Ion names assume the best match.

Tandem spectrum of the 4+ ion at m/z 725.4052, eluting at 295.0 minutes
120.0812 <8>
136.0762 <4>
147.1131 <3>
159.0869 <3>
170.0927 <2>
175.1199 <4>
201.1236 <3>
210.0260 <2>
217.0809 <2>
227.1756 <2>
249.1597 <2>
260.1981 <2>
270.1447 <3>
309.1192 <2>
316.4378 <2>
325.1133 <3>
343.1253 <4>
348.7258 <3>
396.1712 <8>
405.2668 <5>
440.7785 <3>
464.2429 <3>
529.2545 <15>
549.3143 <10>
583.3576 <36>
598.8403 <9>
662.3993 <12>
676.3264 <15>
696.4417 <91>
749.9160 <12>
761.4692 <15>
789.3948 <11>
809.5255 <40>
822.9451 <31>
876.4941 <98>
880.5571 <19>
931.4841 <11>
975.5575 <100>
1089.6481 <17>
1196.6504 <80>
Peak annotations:
147.1131,y1 +K
260.1981,y2 +L
1196.6504,y11
598.8403,y11²⁺
822.9451,y15²⁺
583.3576,b5
696.4417,b6 +I
348.7258,b6²⁺
809.5255,b7 +L
405.2668,b7²⁺
880.5571,b8 +A
440.7785,b8²⁺
201.1236,y4-NH3²⁺
217.0809,internal-SE
227.1756,internal-LL
120.0812,imm F
Match: RALLEILAASSEFSTLPLRPGEEGTLK
Confidence in the match: probable
Formula: C129H216N34O41
Calculated monoisotopic mass: 2897.5862 Da
Bond coverage: 8 of 26
Organism: Toxoplasma gondii
Neutral mass: 2897.592 Da
Residues whose order the peaks leave open: R1-E5, A9-E12, F13-L16, P17-T25

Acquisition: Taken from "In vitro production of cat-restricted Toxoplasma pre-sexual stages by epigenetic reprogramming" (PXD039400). Species in the dataset: Homo sapiens and Toxoplasma gondii RH. Sample details: strain: RH AP2XII-1 mAID / AP2XI-2 mAID; material: infected human foreskin fibroblast cells; genotype: AP2XII-1 and AP2XI-2 conditional double knockdown (auxin-inducible degron); treatment: indole-3-acetic acid (AP2 depletion); time: 48 h; medium: DMEM with 10% fetal bovine serum. The digest was prepared with trypsin. Which instrument? Q Exactive HF.